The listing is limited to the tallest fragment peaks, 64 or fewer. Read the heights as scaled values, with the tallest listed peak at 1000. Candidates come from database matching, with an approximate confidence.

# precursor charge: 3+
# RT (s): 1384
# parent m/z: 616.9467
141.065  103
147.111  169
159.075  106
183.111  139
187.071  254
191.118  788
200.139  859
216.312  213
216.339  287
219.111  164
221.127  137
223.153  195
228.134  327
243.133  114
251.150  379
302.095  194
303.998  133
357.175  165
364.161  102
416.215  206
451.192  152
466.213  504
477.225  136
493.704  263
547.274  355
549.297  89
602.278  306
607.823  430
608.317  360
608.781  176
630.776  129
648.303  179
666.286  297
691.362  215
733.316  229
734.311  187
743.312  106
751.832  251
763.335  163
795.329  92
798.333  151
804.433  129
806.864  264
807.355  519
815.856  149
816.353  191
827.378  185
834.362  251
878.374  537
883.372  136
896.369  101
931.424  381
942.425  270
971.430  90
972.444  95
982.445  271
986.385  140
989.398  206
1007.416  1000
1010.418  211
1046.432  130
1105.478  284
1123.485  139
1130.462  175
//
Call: AFQNQHLNTESQSGC[Carbamidomethyl]K
P(correct): 0.99
Mods: carbamidomethylation on C15
Molecular formula: C75H117N25O28S
Calculated monoisotopic mass: 1847.8221 Da
Cleavages seen: 11 of 15
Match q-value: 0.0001
Protein: Putative E3 ubiquitin-protein ligase UBR7 (UBR7, A3KMX6)
Taxon: Bos taurus
Residues the ladder does not order: A1-F2, N4-Q5, S11-Q12, G14-C15
Peak assignments: y1 147.111, y3 364.161, y4 451.192, y6 666.286, y7 795.329, y8 896.369, y9 1010.418, y10 1123.485, y11++ 630.776, y13++ 751.832, y14++ 815.856, b2 219.111, b8++ 477.225, y8-H2O 878.374, y10-H2O 1105.478, y13-NH3++ 743.312, y14-H2O++ 806.864, y14-NH3++ 807.355, b14-NH3++ 763.335, a2 191.118, y14++ M+1 816.353
Probably co-isolated: ADDPTMGEGPDK [z=2] - b2 187.071, b3 302.095, y7 733.316, y8 834.362, y10 1046.432

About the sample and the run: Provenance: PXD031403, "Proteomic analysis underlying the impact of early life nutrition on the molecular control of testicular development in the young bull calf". The material is from Bos taurus. Experimental condition: material: testes parenchyma. Enzyme used for proteolysis: trypsin. Fragmentation: HCD; instrument: Q Exactive.